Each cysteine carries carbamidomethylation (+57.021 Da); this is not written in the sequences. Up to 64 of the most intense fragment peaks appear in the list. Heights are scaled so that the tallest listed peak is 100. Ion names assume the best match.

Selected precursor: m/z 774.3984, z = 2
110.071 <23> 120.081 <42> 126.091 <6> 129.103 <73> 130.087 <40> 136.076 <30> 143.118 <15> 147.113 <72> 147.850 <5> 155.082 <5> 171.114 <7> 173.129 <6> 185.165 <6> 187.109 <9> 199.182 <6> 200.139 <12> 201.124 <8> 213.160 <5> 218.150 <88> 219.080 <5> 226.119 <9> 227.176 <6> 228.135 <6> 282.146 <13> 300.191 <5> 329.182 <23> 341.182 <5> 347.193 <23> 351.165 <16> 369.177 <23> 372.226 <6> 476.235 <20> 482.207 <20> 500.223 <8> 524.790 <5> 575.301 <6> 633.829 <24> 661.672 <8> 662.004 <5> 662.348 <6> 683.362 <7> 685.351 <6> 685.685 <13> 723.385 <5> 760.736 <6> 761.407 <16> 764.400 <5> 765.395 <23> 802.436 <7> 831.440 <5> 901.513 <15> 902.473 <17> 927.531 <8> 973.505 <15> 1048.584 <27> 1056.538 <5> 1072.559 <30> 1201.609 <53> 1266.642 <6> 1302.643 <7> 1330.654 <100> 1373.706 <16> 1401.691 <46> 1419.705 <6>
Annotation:
m/z 147.113: y(1)
m/z 218.150: y(2)
m/z 347.193: y(3)
m/z 476.235: y(4)
m/z 575.301: y(5)
m/z 802.436: y(7)
m/z 901.513: y(8)
m/z 1048.584: y(9)
m/z 524.790: y(9)++
m/z 1266.642: y(11)
m/z 633.829: y(11)++
m/z 683.362: y(12)++
m/z 282.146: b(3)
m/z 369.177: b(4)
m/z 500.223: b(5)
m/z 902.473: b(8)
m/z 973.505: b(9)
m/z 1072.559: b(10)
m/z 1201.609: b(11)
m/z 1330.654: b(12)
m/z 1401.691: b(13)
m/z 129.103: y(1)-H2O
m/z 130.087: y(1)-NH3
m/z 200.139: y(2)-H2O
m/z 201.124: y(2)-NH3
m/z 329.182: y(3)-H2O
m/z 1419.705: y(13)-NH3
m/z 351.165: b(4)-H2O
m/z 482.207: b(5)-H2O
m/z 155.082: a(2)
m/z 341.182: a(4)
m/z 765.395: precursor-H2O++
m/z 143.118: internal AV-CO
m/z 171.114: internal AV
m/z 187.109: internal VS
m/z 219.080: internal SM
m/z 120.081: Imm-F
Ranked matches: {"[Gln->pyro-Glu]-QAVSMFVRAVEEAK": "99%"}
Mods: cyclisation to pyroglutamate on the N-terminus; Theoretical neutral mass: 1546.7814 Da; Precursor error: +0.6 ppm; Explained intensity: 80%; Bonds covered: 12 of 13; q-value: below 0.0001

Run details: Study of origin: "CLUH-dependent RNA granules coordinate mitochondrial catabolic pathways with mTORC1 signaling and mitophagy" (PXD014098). The sample was prepared from Mus musculus. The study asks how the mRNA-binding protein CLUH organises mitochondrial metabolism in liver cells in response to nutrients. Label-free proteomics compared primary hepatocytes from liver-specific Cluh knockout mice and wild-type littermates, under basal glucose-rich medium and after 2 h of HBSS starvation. Sample details: material: primary hepatocytes; genotype: liver-specific Cluh knockout. Proteins were proteolysed with trypsin. These are HCD spectra acquired on Q Exactive.